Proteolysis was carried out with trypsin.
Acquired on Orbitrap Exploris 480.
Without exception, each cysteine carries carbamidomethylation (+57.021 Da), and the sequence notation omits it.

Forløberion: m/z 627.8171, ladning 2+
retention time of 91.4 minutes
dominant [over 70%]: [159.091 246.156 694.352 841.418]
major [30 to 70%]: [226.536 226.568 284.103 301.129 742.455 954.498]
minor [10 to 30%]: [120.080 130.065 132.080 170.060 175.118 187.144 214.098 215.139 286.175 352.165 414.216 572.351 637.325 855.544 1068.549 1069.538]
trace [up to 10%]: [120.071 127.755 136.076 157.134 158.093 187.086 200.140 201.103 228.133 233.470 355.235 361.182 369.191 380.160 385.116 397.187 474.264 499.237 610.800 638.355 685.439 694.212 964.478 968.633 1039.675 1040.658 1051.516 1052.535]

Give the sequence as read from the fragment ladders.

Since the precursor at m/z 627.8171 has charge 2+, its neutral mass is 1253.620 Da.

y ladder, starting at 19.018 for water plus a proton, read from the C-terminus:
y1 175.118: +156.100 = R
y2 246.156: +71.038 = A
y3 361.182: +115.026 = D
y4 474.264: +113.082 = L/I
y5 637.325: +163.061 = Y
y6 694.352: +57.027 = G
y7 841.418: +147.066 = F
y8 954.498: +113.080 = L/I
y9 1068.549: +114.051 = N
From the final y ion to the whole peptide (MH+): 186.08 = W

From a start of one proton (1.007), the b ions read from the N-terminal end:
b2 301.129: +300.122 = possibly H + Y, or N + W (order not shown)
b3 414.216: +113.087 = L/I

The sequence assigned to this spectrum is WNLFGYIDAR, and its computed mass is 1253.619 Da. The masses do not tell L from I, so that choice is not read from the ladders.

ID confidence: confident, 99%
Identified fragments: 175.118 is y1+; 246.156 is y2+; 361.182 is y3+; 474.264 is y4+; 637.325 is y5+; 694.352 is y6+; 841.418 is y7+; 954.498 is y8+; 1068.549 is y9+; 301.129 is b2+; 414.216 is b3+; 158.093 is y1-NH3+; 1051.516 is y9-NH3+; 284.103 is b2-NH3+; 397.187 is b3-NH3+; 200.140 is internal NL-CO; 228.133 is internal NL; 120.080 is immonium F; 136.076 is immonium Y; 159.091 is immonium W
Another precursor seems to contribute: TLAILGLGGIGLR, charge 2, m/z 627.40; its peaks: 215.139 is b2+; 286.175 is b3+; 572.351 is y6+; 742.455 is y8+; 855.544 is y9+